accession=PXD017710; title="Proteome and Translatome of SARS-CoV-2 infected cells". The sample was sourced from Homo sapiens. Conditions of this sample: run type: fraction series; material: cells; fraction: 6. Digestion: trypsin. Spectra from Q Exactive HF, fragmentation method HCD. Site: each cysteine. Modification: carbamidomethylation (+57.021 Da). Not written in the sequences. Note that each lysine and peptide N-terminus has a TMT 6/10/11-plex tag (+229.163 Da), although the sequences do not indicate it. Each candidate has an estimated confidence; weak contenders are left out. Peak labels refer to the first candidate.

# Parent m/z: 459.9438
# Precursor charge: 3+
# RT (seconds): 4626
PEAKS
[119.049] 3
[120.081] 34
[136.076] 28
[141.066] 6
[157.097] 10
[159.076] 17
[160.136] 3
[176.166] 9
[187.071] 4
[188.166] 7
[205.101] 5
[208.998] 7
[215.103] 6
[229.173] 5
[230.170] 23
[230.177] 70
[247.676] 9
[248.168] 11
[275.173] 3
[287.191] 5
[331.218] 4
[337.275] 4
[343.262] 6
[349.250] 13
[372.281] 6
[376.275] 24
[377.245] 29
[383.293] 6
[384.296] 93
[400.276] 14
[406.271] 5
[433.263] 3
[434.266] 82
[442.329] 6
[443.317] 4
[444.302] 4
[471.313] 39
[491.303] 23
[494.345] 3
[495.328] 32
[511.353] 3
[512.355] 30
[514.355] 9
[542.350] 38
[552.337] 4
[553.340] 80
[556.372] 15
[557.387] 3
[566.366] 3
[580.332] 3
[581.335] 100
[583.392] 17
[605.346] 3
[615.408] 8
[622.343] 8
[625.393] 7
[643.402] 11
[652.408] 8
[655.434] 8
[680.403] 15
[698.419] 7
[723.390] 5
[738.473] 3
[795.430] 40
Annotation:
376.275 → y1+
491.303 → y2+
622.343 → y3+
723.390 → y4+
287.191 → b1+
400.276 → b2+
471.313 → b3+
542.350 → b4+
655.434 → b5+
738.473 → b6-H2O+
372.281 → a2+
443.317 → a3+
514.355 → a4+
230.170 → tag ion
ID: GLAAITMDK
How sure: 0.99
Modified residues: only the fixed ones
Formula: C55[13C]8H110N12[15N]2O17S
Error: -0.5 ppm
Bonds covered: 8 of 8
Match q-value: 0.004
Source protein: Intermembrane lipid transfer protein VPS13C (VPS13C, Q709C8)
Species: Homo sapiens
Neutral mass: 1376.810 Da